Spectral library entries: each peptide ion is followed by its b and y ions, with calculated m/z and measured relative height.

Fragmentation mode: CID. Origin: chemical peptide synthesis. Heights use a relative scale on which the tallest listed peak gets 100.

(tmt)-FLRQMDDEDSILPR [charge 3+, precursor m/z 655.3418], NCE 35
272.172: 7 <y2>
323.716: 9 <b3++>
350.703: 2 <y6++>
377.239: 7 <b1>
385.256: 6 <y3>
387.745: 5 <b4++>
453.265: 4 <b5++>
472.738: 5 <y8++>
490.323: 10 <b2>
498.340: 5 <y4>
510.779: 72 <b6++>
530.251: 21 <y9++>
568.292: 100 <b7++>
585.372: 65 <y5>
595.772: 4 <y10++>
632.813: 40 <b8++>
646.424: 19 <b3>
690.327: 96 <b9++>
700.399: 17 <y6>
733.843: 18 <b10++>
737.851: 6 <y12++>
774.482: 2 <b4>
790.385: 20 <b11++>
794.393: 12 <y13++>
829.441: 36 <y7>
846.927: 24 <b12++>
895.453: 16 <b13++>
905.523: 63 <b5>
944.468: 25 <y8>
1020.550: 1 <b6>
1059.495: 4 <y9>
1135.577: 2 <b7>
1190.536: 1 <y10>

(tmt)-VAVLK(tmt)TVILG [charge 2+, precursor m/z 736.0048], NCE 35
329.239: 5 <b1>
400.276: 5 <b2>
485.347: 8 <b5++>
499.344: 6 <b3>
535.871: 23 <b6++>
571.889: 13 <y9++>
585.405: 65 <b7++>
612.428: 4 <b4>
641.947: 100 <b8++>
698.489: 62 <b9++>
859.581: 4 <y6>
969.686: 1 <b5>
972.665: 5 <y7>
1071.734: 3 <y8>
1142.771: 7 <y9>

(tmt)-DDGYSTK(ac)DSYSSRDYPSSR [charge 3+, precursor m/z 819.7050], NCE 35
345.197: 6 <b1>
446.236: 7 <y4>
460.224: 19 <b2>
484.233: 1 <y8++>
517.246: 2 <b3>
609.299: 60 <y5>
620.780: 2 <b9++>
652.797: 100 <y11++>
680.309: 8 <b4>
702.312: 2 <b10++>
710.310: 3 <y12++>
724.326: 5 <y6>
745.828: 2 <b11++>
767.341: 4 <b5>
789.344: 7 <b12++>
795.363: 3 <y13++>
867.394: 7 <b13++>
868.389: 7 <b6>
880.427: 2 <y7>
889.403: 9 <y15++>
924.908: 100 <b14++>
967.459: 1 <y8>
999.445: 28 <y17++>
1006.440: 11 <b15++>
1038.494: 8 <b7>
1054.491: 1 <y9>
1056.959: 9 <y18++>
1098.482: 2 <b17++>
1141.998: 2 <b18++>
1153.521: 35 <b8>
1240.553: 1 <b9>
1304.587: 2 <y11>
1403.616: 2 <b10>

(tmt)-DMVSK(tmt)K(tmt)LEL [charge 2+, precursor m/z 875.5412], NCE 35
345.197: 20 <b1>
476.238: 11 <b2>
510.302: 3 <b5++>
544.876: 6 <y5++>
575.306: 11 <b3>
588.392: 8 <y6++>
637.926: 18 <y7++>
662.338: 11 <b4>
688.931: 23 <b6++>
703.446: 91 <y8++>
731.486: 31 <y4>
745.473: 53 <b7++>
809.994: 100 <b8++>
1019.596: 3 <b5>
1088.744: 2 <y5>
1175.776: 13 <y6>
1274.845: 5 <y7>
1405.885: 12 <y8>
1489.938: 3 <b7>

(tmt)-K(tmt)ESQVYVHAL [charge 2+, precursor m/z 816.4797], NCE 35
340.198: 12 <y3>
439.266: 3 <y4>
515.818: 11 <b5++>
523.269: 1 <y9++>
587.428: 4 <b1>
597.350: 37 <b6++>
602.330: 4 <y5>
646.884: 98 <b7++>
701.398: 48 <y6>
715.414: 99 <b8++>
716.471: 49 <b2>
750.932: 100 <b9++>
916.489: 2 <y8>
931.561: 5 <b4>
1030.630: 12 <b5>
1045.531: 1 <y9>
1193.693: 19 <b6>
1292.761: 49 <b7>

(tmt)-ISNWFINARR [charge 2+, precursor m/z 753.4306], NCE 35
315.196: 8 <y5++>
343.254: 12 <b1>
402.257: 2 <y3>
430.286: 5 <b2>
516.300: 5 <y4>
544.329: 12 <b3>
582.307: 5 <y9++>
629.384: 8 <y5>
666.375: 32 <b9++>
730.409: 38 <b4>
776.453: 5 <y6>
877.477: 18 <b5>
962.532: 5 <y7>
990.561: 15 <b6>
1076.575: 5 <y8>
1104.604: 10 <b7>
1163.607: 8 <y9>
1175.641: 10 <b8>
1331.742: 100 <b9>

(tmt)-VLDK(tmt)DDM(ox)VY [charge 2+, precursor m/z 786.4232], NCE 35
329.239: 6 <b1>
442.323: 4 <b2>
457.807: 3 <b4++>
515.321: 42 <b5++>
557.350: 31 <b3>
572.834: 100 <b6++>
646.352: 14 <b7++>
695.886: 28 <b8++>
1015.497: 18 <y6>
1029.635: 2 <b5>
1130.524: 3 <y7>
1144.661: 4 <b6>
1243.608: 5 <y8>

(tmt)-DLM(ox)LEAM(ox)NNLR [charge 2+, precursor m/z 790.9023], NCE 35
345.197: 100 <b1>
718.401: 100 <b4>
734.361: 100 <y6>
847.443: 100 <b5>

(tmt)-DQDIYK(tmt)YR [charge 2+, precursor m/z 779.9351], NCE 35
338.182: 3 <y2>
345.197: 14 <b1>
473.256: 6 <b2>
486.297: 27 <y5++>
543.811: 2 <y6++>
588.283: 93 <b3>
607.840: 100 <y7++>
611.348: 10 <b6++>
692.879: 12 <b7++>
695.440: 7 <y3>
701.367: 63 <b4>
858.503: 12 <y4>
864.430: 6 <b5>
971.588: 86 <y5>
1086.615: 7 <y6>
1214.673: 15 <y7>
1221.688: 5 <b6>
1384.751: 13 <b7>

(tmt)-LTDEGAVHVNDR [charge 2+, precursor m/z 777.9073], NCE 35
343.254: 13 <b1>
404.189: 4 <y3>
434.225: 1 <y8++>
444.302: 7 <b2>
498.746: 1 <y9++>
503.257: 9 <y4>
526.782: 14 <b8++>
559.329: 100 <b3>
576.317: 10 <b9++>
606.784: 10 <y11++>
633.338: 6 <b10++>
640.316: 19 <y5>
688.371: 27 <b4>
690.852: 16 <b11++>
739.385: 19 <y6>
745.393: 58 <b5>
810.422: 4 <y7>
816.430: 19 <b6>
867.443: 29 <y8>
915.498: 34 <b7>
996.486: 78 <y9>
1052.557: 12 <b8>
1111.513: 12 <y10>
1151.626: 8 <b9>
1212.560: 25 <y11>
1265.669: 3 <b10>
1380.696: 41 <b11>

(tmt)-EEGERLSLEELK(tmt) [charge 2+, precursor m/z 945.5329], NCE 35
359.213: 24 <b1>
376.276: 100 <y1>
472.256: 10 <b6++>
488.255: 12 <b2>
489.360: 39 <y2>
530.826: 17 <y7++>
545.277: 10 <b3>
572.314: 10 <b8++>
608.877: 15 <y8++>
618.402: 32 <y3>
673.398: 29 <y9++>
674.319: 24 <b4>
701.909: 98 <y10++>
747.445: 12 <y4>
757.899: 32 <b11++>
766.430: 85 <y11++>
830.421: 44 <b5>
860.529: 32 <y5>
1030.537: 10 <b7>
1060.645: 20 <y7>
1143.621: 15 <b8>
1216.746: 29 <y8>
1272.663: 32 <b9>
1345.789: 5 <y9>
1401.706: 56 <b10>
1402.810: 22 <y10>
1514.790: 39 <b11>
1531.853: 15 <y11>